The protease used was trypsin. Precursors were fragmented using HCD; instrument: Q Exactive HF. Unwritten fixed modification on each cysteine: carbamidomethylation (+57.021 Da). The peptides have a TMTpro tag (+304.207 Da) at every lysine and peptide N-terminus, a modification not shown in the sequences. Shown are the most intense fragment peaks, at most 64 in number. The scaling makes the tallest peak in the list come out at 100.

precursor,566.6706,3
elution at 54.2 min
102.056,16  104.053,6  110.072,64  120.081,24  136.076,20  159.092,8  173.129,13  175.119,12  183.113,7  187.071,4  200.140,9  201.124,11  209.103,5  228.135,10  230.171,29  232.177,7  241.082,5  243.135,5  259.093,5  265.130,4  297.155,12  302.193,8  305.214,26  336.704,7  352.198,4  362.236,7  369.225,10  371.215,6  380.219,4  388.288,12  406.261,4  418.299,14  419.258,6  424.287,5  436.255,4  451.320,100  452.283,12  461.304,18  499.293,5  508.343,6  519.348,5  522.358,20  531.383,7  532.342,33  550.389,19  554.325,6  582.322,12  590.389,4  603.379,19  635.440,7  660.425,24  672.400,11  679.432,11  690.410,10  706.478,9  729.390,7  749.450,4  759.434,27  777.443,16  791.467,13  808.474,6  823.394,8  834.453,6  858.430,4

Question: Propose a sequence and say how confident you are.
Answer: GVAASSLEEVK
Confidence: 0.99

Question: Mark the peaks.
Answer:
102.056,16 [E immonium]  104.053,6 [?]  110.072,64 [?]  120.081,24 [?]  136.076,20 [?]  159.092,8 [?]  173.129,13 [?]  175.119,12 [?]  183.113,7 [?]  187.071,4 [?]  200.140,9 [?]  201.124,11 [?]  209.103,5 [?]  228.135,10 [?]  230.171,29 [?]  232.177,7 [?]  241.082,5 [?]  243.135,5 [?]  259.093,5 [?]  265.130,4 [?]  297.155,12 [?]  302.193,8 [?]  305.214,26 [tag ion]  336.704,7 [?]  352.198,4 [?]  362.236,7 [b1]  369.225,10 [?]  371.215,6 [?]  380.219,4 [?]  388.288,12 [?]  406.261,4 [?]  418.299,14 [?]  419.258,6 [?]  424.287,5 [?]  436.255,4 [?]  451.320,100 [y1]  452.283,12 [?]  461.304,18 [b2]  499.293,5 [?]  508.343,6 [?]  519.348,5 [?]  522.358,20 [?]  531.383,7 [?]  532.342,33 [b3]  550.389,19 [y2]  554.325,6 [?]  582.322,12 [?]  590.389,4 [?]  603.379,19 [b4]  635.440,7 [?]  660.425,24 [?]  672.400,11 [b5-18]  679.432,11 [y3]  690.410,10 [b5]  706.478,9 [?]  729.390,7 [?]  749.450,4 [a6]  759.434,27 [b6-18]  777.443,16 [b6]  791.467,13 [?]  808.474,6 [y4]  823.394,8 [?]  834.453,6 [?]  858.430,4 [?]

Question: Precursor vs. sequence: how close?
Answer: Referenced to the computed m/z of 566.6692, the error is +2.5 ppm.

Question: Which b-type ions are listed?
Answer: b1, b2, b3, b4, b5 and b6.